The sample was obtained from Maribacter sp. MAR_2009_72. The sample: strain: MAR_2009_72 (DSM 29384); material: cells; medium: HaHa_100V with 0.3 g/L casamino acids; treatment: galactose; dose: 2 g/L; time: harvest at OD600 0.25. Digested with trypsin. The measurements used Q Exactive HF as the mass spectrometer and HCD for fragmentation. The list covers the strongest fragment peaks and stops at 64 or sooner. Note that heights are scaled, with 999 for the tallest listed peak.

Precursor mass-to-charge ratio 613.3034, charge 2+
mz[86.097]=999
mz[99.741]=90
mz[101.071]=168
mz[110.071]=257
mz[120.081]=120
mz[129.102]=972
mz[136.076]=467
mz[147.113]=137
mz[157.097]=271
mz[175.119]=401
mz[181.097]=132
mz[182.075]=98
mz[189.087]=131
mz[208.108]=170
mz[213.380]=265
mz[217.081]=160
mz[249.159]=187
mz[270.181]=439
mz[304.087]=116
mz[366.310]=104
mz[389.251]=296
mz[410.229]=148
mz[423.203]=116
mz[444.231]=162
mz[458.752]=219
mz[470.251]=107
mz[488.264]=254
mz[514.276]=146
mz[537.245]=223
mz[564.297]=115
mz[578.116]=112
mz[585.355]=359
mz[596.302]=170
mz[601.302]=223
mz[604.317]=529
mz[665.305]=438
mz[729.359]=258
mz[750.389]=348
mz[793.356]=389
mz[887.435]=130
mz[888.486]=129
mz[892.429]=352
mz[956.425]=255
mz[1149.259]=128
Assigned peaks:
- y1 +R, 175.119
- y3 +TM(ox), 423.203
- y4 +N, 537.245
- y5 +Q, 665.305
- y6 +Q, 793.356
- y7 +Y, 956.425
- b2 +GV, 157.097
- b3 +L, 270.181
- y5-CH4SO, 601.302
- y6-CH4SO, 729.359
- y7-CH4SO, 892.429
- a2, 129.102
- L/I immonium, 86.097
- Q immonium, 101.071
- Y immonium, 136.076
Hits:
1. GVLYQQNTM(ox)R: firm, 99%
Mods: oxidation on M9; Chemical formula: C51H84N16O17S; Precursor error: +0.1 ppm; Intensity explained: 53%; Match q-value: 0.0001